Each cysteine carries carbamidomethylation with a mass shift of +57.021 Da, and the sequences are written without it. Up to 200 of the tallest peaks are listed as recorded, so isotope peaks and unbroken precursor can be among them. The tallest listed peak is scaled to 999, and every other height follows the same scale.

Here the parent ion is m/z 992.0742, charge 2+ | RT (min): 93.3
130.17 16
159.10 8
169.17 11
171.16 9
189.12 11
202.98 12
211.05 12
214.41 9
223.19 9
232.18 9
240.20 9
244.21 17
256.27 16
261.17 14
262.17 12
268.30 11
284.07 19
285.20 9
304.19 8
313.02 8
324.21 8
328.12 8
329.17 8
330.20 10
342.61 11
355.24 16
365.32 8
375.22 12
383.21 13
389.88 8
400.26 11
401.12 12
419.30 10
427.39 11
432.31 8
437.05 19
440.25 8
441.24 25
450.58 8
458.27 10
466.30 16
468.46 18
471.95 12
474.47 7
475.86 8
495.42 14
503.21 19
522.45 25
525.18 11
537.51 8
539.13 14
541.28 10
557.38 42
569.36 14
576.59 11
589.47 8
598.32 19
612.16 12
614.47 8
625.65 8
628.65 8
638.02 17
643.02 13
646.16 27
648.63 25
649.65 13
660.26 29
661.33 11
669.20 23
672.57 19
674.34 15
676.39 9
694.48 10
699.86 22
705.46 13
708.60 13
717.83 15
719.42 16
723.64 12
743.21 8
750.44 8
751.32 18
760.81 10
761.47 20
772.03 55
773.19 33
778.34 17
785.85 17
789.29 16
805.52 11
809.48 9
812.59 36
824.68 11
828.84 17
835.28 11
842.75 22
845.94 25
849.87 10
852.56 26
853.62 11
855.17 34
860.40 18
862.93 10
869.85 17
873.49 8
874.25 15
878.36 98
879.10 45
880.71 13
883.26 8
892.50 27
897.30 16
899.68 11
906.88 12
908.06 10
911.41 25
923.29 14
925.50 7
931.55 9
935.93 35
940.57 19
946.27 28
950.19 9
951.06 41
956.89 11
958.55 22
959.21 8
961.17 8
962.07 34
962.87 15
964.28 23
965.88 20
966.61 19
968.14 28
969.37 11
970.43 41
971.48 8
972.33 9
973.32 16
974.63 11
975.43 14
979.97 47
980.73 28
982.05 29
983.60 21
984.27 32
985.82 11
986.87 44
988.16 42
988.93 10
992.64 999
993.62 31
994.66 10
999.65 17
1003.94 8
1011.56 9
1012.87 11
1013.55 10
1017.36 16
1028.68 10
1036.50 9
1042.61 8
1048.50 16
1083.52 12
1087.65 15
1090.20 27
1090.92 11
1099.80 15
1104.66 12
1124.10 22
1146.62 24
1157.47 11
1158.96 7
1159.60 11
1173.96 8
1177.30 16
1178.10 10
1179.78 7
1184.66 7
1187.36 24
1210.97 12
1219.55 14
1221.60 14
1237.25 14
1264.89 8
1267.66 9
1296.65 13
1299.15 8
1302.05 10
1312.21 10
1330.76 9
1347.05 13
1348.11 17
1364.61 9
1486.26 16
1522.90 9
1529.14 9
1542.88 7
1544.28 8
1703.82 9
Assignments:
* 211.05 = b2-18
* 313.02 = y2-18
* 328.12 = b3
* 441.24 = b4
* 557.38 = y4
* 672.57 = y5
* 772.03 = y13^2
* 835.28 = y6
* 878.36 = y15^2
* 935.93 = y16^2
* 1048.50 = y8
* 1542.88 = y13
Candidates, best first:
- IDVLPVQGINVYDILRR - probable, 90%
Modifications: none; Precursor error: +1.3 ppm; Taxon: Methylorubrum extorquens; Measured neutral mass: 1982.134 Da; Residues whose order the peaks leave open: P5-I9, N10-V11, I14-R17

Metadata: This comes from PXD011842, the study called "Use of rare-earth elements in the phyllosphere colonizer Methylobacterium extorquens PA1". Species: Methylorubrum extorquens PA1. Conditions of this sample: strain: PA1; material: bacterial cells; setting: in planta (Arabidopsis thaliana phyllosphere). The digesting enzyme was trypsin. Run on Orbitrap Fusion, fragmented with HCD. Expect fragment mass errors of up to 0.5 m/z.